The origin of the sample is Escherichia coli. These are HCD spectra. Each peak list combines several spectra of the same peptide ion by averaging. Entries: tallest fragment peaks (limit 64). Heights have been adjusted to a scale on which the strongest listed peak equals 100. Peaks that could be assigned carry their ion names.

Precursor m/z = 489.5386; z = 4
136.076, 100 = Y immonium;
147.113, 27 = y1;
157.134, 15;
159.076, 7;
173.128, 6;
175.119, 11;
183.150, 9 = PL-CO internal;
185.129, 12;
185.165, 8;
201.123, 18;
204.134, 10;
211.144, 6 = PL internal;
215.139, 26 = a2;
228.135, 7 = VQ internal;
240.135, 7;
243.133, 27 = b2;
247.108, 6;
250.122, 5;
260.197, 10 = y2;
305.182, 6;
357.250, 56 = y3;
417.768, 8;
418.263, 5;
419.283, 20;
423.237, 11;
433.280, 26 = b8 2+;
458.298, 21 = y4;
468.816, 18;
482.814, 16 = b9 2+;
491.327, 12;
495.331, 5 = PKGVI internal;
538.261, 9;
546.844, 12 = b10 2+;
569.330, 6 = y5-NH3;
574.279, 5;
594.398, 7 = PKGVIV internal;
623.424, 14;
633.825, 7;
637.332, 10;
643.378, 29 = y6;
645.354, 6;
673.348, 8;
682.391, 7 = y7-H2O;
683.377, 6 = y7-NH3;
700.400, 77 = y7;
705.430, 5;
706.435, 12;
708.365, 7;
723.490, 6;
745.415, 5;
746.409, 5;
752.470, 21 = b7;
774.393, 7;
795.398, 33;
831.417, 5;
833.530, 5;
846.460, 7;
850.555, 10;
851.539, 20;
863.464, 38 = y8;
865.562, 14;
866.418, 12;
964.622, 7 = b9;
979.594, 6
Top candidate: IEKPKGVIVQYGGQTPLK (99%)
Modifications: none | Protein: Carbamoyl phosphate synthase large chain (carB, P00968) | Stretches of unproven order: I1-E2, K3-V7, G13-Q14